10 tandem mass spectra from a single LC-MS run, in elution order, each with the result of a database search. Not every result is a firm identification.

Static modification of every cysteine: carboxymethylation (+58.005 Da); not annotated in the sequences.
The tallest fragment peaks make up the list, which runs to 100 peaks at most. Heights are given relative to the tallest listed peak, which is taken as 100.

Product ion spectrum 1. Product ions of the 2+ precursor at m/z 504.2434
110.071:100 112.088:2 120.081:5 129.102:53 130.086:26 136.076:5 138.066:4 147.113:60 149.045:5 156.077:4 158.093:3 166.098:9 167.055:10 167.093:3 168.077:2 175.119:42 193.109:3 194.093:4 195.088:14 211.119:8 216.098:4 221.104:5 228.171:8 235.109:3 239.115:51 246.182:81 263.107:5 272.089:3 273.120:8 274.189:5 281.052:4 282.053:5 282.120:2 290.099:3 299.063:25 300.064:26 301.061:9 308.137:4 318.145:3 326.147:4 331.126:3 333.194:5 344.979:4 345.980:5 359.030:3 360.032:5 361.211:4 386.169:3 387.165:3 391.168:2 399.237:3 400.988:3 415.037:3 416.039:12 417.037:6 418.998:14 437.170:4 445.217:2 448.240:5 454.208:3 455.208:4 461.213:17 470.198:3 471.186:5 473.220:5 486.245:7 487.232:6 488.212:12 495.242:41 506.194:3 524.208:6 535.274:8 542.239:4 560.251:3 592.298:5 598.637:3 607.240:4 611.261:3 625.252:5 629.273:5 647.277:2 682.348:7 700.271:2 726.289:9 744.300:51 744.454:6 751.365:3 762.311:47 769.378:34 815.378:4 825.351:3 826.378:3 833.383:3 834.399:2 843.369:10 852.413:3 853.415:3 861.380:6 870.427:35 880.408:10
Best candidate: HTSFSSDVK, probability 0.99
Neutral mass: 1006.472 Da
Order taken from the database: none
Peaks accounted for: imm H at 110.071 | imm F at 120.081 | y1-H2O at 129.102 | y1-NH3 at 130.086 | y1 at 147.113 | a2 at 211.119 | b2-H2O at 221.104 | y2-H2O at 228.171 | int(SF) at 235.109 | b2 at 239.115 | y2 at 246.182 | int(SSD-H2O) at 272.089 | int(SSD) at 290.099 | b3-H2O at 308.137 | b3 at 326.147 | y3 at 361.211 | int(FSSD) at 437.170 | y4 at 448.240 | b4-H2O at 455.208 | b4 at 473.220 | precursor-H2O^2 at 495.242 | y5 at 535.274 | b5-H2O at 542.239 | b5 at 560.251 | b6-H2O at 629.273 | b6 at 647.277 | y6 at 682.348 | b7-H2O at 744.300 | y7-H2O at 751.365 | b7 at 762.311 | y7 at 769.378 | a8 at 833.383 | b8-H2O at 843.369 | y8-H2O at 852.413 | y8-NH3 at 853.415 | b8 at 861.380 | y8 at 870.427

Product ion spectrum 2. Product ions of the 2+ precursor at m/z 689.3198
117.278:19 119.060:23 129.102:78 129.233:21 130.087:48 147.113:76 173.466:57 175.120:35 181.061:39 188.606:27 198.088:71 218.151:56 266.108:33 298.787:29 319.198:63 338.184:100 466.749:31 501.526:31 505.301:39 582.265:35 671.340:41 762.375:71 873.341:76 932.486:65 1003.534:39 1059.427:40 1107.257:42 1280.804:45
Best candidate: LPCRDDDSVTAK, probability 0.90
Neutral mass: 1376.625 Da
Order taken from the database: L1-D7, S8-V9
Peaks accounted for: y1-H2O at 129.102 | y1-NH3 at 130.087 | y1 at 147.113 | y2 at 218.151 | y3 at 319.198 | y5 at 505.301 | b7 at 873.341

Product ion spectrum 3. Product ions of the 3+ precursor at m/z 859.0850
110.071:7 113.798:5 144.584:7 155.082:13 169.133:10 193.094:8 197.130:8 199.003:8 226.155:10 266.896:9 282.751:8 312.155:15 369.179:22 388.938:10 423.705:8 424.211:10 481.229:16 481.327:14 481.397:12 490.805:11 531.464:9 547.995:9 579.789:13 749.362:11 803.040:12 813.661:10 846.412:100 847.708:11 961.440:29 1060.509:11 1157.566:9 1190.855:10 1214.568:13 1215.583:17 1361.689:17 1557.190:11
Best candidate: AGSPTAPVHDESLVGPVDPSSGQQSR, probability 0.60; alternatively other, probability 0.40
Neutral mass: 2574.233 Da
Peaks accounted for: imm H at 110.071 | int(GP) at 155.082 | int(PV-CO) at 169.133 | int(PV) at 197.130 | int(PVD) at 312.155 | int(GPVD) at 369.179 | y8^2 at 423.705 | y9^2 at 481.229 | y7 at 749.362 | y8 at 846.412 | y9 at 961.440 | y10 at 1060.509 | y11 at 1157.566 | y12 at 1214.568 | y24-NH3^2 at 1215.583 | b14 at 1361.689

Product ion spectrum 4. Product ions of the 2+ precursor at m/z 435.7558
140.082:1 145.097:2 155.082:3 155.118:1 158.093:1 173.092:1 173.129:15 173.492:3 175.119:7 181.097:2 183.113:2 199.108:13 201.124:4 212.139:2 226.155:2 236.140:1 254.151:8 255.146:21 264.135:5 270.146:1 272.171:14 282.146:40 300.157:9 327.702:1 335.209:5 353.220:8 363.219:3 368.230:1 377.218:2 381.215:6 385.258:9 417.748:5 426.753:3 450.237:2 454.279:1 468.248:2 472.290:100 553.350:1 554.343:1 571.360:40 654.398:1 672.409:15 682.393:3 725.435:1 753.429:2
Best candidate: ELGVSPLR, probability 0.35; alternatively PTSTVLPR, probability 0.20; alternatively other, probability 0.45
Neutral mass: 869.497 Da
Peaks accounted for for the leading candidate: y1-NH3 at 158.093 | y1 at 175.119 | b3-H2O at 282.146 | b3 at 300.157 | y3-NH3 at 368.230 | b4-H2O at 381.215 | y3 at 385.258 | precursor-H2O^2 at 426.753 | y4-H2O at 454.279 | b5-H2O at 468.248 | y4 at 472.290 | y5-H2O at 553.350 | y5 at 571.360

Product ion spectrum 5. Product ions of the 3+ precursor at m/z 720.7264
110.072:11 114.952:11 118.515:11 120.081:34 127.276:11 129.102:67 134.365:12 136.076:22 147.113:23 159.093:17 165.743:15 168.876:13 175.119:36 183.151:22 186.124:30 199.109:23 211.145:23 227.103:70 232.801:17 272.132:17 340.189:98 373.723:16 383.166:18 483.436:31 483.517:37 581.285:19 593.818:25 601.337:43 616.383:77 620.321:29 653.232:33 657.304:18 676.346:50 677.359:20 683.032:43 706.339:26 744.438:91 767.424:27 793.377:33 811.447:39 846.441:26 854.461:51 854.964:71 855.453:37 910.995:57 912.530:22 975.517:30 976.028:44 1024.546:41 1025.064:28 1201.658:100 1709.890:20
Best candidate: LPELSSFGKPSSSVQGTGLIR, probability 0.90
Neutral mass: 2159.157 Da
Order taken from the database: F7-K9, P10-V14, G16-I20
Peaks accounted for: imm F at 120.081 | y1 at 175.119 | a2 at 183.151 | b2 at 211.145 | b3 at 340.189 | y12^2 at 601.337 | y6 at 616.383 | y20^3 at 683.032 | y7 at 744.438 | y15^2 at 767.424 | y17^2 at 854.461 | y17^2 iso1 at 854.964 | y18^2 at 910.995 | y9-H2O at 912.530 | y19^2 at 975.517 | y12 at 1201.658

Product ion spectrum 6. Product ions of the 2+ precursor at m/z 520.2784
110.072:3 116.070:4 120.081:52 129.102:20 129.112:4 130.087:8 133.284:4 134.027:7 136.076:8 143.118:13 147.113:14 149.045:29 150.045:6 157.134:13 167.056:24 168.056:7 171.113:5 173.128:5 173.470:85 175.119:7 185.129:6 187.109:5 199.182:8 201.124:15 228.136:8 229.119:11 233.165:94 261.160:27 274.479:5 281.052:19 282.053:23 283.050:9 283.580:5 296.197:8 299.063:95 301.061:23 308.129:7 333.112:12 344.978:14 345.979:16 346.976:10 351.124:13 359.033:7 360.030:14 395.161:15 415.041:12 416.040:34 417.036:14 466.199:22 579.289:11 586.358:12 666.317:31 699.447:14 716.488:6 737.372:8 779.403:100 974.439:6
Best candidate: FILSLASCK, probability 0.99
Neutral mass: 1038.542 Da
Order taken from the database: F1-I2
Peaks accounted for: imm F at 120.081 | y1-H2O at 129.102 | y1-NH3 at 130.087 | y1 at 147.113 | a2 at 233.165 | b2 at 261.160 | y2 at 308.129 | y3 at 395.161 | y4 at 466.199 | y5 at 579.289 | y6 at 666.317 | y7 at 779.403

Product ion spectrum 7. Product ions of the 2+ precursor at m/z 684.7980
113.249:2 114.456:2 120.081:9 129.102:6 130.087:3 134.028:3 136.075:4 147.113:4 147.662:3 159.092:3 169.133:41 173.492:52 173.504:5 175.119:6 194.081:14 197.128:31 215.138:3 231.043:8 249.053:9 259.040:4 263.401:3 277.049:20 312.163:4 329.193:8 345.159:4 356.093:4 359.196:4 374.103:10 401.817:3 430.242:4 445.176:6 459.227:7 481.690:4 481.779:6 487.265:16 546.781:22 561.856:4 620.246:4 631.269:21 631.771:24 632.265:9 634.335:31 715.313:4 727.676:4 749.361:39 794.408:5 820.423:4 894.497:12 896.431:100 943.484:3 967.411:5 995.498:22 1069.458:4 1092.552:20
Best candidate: CDPVFDFGTGPR, probability 0.99
Neutral mass: 1367.581 Da
Order taken from the database: C1-D2, G10-P11
Peaks accounted for: imm F at 120.081 | a1 at 134.028 | int(PV-CO) at 169.133 | y1 at 175.119 | int(PV) at 197.128 | a2 at 249.053 | b2-H2O at 259.040 | b2 at 277.049 | y3 at 329.193 | b3-H2O at 356.093 | b3 at 374.103 | y4 at 430.242 | int(DPVF) at 459.227 | y5 at 487.265 | y10^2 at 546.781 | b5 at 620.246 | y6 at 634.335 | y7 at 749.361 | y8 at 896.431 | y9 at 995.498 | y10 at 1092.552

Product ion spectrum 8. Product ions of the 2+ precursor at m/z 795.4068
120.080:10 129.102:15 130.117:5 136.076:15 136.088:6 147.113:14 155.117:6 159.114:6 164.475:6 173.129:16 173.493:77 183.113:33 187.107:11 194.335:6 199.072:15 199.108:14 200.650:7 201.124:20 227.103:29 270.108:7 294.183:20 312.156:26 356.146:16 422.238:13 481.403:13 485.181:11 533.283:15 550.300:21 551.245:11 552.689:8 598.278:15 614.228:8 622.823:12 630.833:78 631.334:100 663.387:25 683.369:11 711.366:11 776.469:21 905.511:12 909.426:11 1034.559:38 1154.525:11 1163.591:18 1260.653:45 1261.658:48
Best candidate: LSEPEEELLQQFK, probability 0.99
Neutral mass: 1588.799 Da
Order taken from the database: L1-S2
Peaks accounted for: imm F at 120.080 | y1-H2O at 129.102 | y1 at 147.113 | a2 at 173.129 | b2-H2O at 183.113 | int(EP-CO) at 199.108 | b2 at 201.124 | int(EP) at 227.103 | y2 at 294.183 | b3-H2O at 312.156 | int(EPE) at 356.146 | y3 at 422.238 | y4 at 550.300 | int(PEEEL) at 598.278 | y10^2 at 630.833 | y10^2 iso1 at 631.334 | y5 at 663.387 | y6 at 776.469 | y7 at 905.511 | b8-H2O at 909.426 | y8 at 1034.559 | y9 at 1163.591 | y10 at 1260.653 | y10 iso1 at 1261.658

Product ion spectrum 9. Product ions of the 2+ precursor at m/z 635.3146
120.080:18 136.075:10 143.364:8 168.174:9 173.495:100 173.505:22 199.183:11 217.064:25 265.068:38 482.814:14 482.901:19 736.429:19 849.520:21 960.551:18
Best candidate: CMQLTDFILK, probability 0.60; alternatively other, probability 0.40
Neutral mass: 1268.615 Da
Peaks accounted for: imm F at 120.080 | a2 at 265.068 | y6 at 736.429 | y7 at 849.520 | y8-NH3 at 960.551

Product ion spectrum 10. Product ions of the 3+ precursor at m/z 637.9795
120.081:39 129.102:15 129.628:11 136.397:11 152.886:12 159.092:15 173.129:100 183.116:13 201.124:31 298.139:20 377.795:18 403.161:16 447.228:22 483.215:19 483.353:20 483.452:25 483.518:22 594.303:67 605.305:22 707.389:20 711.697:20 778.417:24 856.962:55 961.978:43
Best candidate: VFWTDLENEAIFSANR, probability 0.90
Neutral mass: 1910.917 Da
Order taken from the database: V1-E9, S13-R16
Peaks accounted for: imm F at 120.081 | imm W at 159.092 | int(WTD) at 403.161 | y4 at 447.228 | y5 at 594.303 | y6 at 707.389 | y7 at 778.417

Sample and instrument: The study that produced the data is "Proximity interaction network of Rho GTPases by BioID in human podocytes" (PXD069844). The sample was taken from Homo sapiens. BioID proximity labelling in immortalized human podocytes with BirA-tagged RhoA, Rac1 and Cdc42 baits. Baits cover wild-type, nucleotide-free and constitutively active forms to map interactors of each nucleotide state. Peptides were generated by digestion with trypsin. MS instrument: Orbitrap Fusion.